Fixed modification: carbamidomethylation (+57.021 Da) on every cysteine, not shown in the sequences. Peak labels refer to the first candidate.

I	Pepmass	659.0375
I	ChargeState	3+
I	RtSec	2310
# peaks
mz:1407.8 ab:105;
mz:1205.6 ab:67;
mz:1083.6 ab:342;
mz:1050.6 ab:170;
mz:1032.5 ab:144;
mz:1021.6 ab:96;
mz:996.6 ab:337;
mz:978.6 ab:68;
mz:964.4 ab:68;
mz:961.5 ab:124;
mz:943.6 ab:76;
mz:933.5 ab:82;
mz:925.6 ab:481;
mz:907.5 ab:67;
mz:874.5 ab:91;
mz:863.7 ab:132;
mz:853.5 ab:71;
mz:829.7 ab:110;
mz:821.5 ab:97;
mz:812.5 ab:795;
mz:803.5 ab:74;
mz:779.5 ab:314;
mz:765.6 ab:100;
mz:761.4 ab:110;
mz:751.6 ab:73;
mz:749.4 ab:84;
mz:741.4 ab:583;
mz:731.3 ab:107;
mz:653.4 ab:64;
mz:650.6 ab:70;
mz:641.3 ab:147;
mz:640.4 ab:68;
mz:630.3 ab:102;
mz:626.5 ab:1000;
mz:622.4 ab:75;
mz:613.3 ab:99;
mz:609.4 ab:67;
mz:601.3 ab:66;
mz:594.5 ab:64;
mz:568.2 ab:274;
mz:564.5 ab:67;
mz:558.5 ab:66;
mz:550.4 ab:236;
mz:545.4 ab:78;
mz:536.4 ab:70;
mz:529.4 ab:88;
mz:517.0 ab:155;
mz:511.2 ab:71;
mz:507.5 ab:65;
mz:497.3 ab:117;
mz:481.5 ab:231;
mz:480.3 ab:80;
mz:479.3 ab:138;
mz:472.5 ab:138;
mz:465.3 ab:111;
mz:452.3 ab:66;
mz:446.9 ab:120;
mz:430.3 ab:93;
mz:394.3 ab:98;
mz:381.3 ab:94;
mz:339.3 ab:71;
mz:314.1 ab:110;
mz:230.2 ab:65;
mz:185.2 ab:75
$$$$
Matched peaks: 626.5 y6 | 812.5 y8 | 741.4 y7 | 925.6 y9 | 1083.6 y11 | 996.6 y10 | 779.5 b8 | 568.2 b6 | 550.4 b6-H2O | 481.5 b10-H2O²⁺ | 1050.6 b11 | 517.0 b11-H2O²⁺ | 1032.5 b11-H2O | 479.3 b5-H2O | 961.5 b10-H2O | 446.9 b9²⁺ | 497.3 b5 | 761.4 b8-H2O | 1407.8 y14 | 430.3 y4 | 874.5 b9-H2O | 529.4 y5 | 978.6 y10-H2O | 907.5 y9-H2O | 230.2 b2
Sequences that fit:
* QTPAVAPNLSALADPVLAAR [0.99]
Modified residues: none
Elemental formula: C87H147N25O27
Calculated mass: 1974.0898 Da
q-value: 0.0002
Precursor neutral mass: 1974.091 Da

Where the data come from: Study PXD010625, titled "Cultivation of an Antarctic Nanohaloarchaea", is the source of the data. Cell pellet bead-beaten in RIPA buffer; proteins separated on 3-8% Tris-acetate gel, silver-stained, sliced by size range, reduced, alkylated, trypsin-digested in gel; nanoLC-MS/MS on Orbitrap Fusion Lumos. Sample details: run type: fraction series; organism: Candidatus Nanohaloarchaeum antarcticus with Halorubrum lacusprofundi (enrichment co-culture); material: cells (whole cell protein extract); extract: SDS-PAGE gel slice, in-gel trypsin digest; fraction: gel slice below 52 kDa. The enzyme used for digestion was trypsin. MS instrument: Orbitrap Fusion Lumos. Fragment tolerance: 0.5 m/z.